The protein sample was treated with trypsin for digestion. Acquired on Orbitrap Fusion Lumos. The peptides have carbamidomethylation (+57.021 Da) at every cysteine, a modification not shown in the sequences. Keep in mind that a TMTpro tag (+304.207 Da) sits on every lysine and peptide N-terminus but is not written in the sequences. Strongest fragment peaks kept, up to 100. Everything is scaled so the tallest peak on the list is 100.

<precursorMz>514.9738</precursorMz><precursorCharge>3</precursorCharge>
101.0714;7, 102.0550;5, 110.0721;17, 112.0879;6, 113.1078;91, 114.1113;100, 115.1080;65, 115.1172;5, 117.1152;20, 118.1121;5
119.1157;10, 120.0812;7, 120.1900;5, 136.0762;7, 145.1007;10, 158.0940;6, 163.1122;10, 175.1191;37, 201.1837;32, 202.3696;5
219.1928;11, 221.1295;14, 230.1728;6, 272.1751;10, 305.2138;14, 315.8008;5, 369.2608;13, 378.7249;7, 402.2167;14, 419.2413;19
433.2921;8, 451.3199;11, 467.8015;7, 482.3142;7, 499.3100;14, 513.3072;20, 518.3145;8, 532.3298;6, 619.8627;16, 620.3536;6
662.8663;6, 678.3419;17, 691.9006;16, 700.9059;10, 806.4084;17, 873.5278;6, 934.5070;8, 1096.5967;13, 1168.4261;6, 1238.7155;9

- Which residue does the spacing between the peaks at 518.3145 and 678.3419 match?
  Subtraction gives 160.0274, which matches the residue mass of cysteine (C) with carbamidomethylation (160.0306).

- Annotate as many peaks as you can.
  - y1+, 175.1191
- y3+, 419.2413
- y4+, 518.3145
- y5+, 678.3419
- y6+, 806.4084
- b1++, 369.2608
- b2++, 433.2921
- b3++, 513.3072
- y1-NH3+, 158.0940
- y3-NH3+, 402.2167
- imm Q, 101.0714
- imm R-NH3, 112.0879
- imm F, 120.0812
- intact tag, 305.2138

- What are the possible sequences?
  KQCVPFR
Reliability: firm, 99%

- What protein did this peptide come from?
  Large ribosomal subunit protein uL22 (Rpl17, Q9CPR4), residues 55 to 61 (shared; other genes: 1).

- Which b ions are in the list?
  b1, b2 and b3.

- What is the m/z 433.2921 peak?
  The signal at m/z 433.2921 corresponds to b2++, namely the first 2 residues (KQ), charge 2+.